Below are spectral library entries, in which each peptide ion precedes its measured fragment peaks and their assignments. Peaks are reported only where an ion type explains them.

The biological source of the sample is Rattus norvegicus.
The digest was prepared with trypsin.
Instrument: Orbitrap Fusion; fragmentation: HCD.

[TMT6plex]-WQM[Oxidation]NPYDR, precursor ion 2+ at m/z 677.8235
[136.076 70] "immonium Y"
[158.092 133] "y1-NH3"
[159.092 51] "immonium W"
[175.119 979] "y1"
[230.170 999] "intact tag"
[273.119 124] "y2-NH3"
[290.146 80] "y2"
[376.151 174] "int. PYD"
[388.255 420] "a1"
[416.250 410] "b1"
[436.183 79] "y3-NH3"
[516.314 196] "a2"
[533.236 249] "y4-NH3"
[544.309 514] "b2"
[550.262 249] "y4"
[627.346 236] "b3-CH4SO"
[645.825 919] "precursor-CH4SO++"
[647.278 146] "y5-NH3"
[664.305 151] "y5"
[691.344 60] "b3"
[741.389 475] "b4-CH4SO"
[747.342 149] "y6-CH4SO"
[805.386 69] "b4"
[875.400 167] "y7-CH4SO"
[1116.526 97] "b7-CH4SO"
Match confidence: very high, 99%

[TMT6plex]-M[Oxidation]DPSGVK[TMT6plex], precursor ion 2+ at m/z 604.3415
[230.170 383] "intact tag"
[376.276 235] "y1"
[377.206 19] "b1"
[428.234 663] "b2-CH4SO"
[475.344 32] "y2"
[492.233 51] "b2"
[532.366 135] "y3"
[572.343 999] "precursor-CH4SO++"
[612.320 27] "b4-CH4SO"
[619.398 86] "y4"
[669.341 75] "b5-CH4SO"
[698.440 32] "y5-H2O"
[716.451 741] "y5"
[768.409 53] "b6-CH4SO"
[813.465 13] "y6-H2O"
[831.478 63] "y6"
Match confidence: very high, 99%

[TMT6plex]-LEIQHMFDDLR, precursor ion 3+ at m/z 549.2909
[120.081 88] "immonium F"
[158.092 70] "y1-NH3"
[175.119 241] "y1"
[230.170 155] "intact tag"
[241.112 16] "int. HM-CO"
[251.121 56] "y4-NH3++"
[263.103 19] "int. FD"
[269.107 60] "int. HM"
[270.192 22] "y2-H2O"
[271.177 94] "y2-NH3"
[279.116 21] "int. MF"
[288.203 999] "y2"
[315.260 73] "a1"
[343.255 159] "b1"
[378.130 97] "int. FDD"
[386.204 22] "y3-NH3"
[403.230 97] "y3"
[417.241 46] "b5-NH3++"
[425.754 106] "b5++"
[444.303 119] "a2"
[467.217 14] "y7++"
[472.297 851] "b2"
[491.274 14] "b6++"
[501.231 17] "y4-NH3"
[509.171 36] "int. MFDD"
[518.258 45] "y4"
[557.387 124] "a3"
[585.382 471] "b3"
[622.321 15] "b8++"
[648.300 16] "y5-NH3"
[665.326 243] "y5"
[685.446 124] "a4"
[713.440 643] "b4"
[796.366 241] "y6"
[822.500 21] "a5"
[833.472 15] "b5-NH3"
[850.499 25] "b5"
[933.425 99] "y7"
[1044.458 17] "y8-NH3"
Match confidence: very high, 99%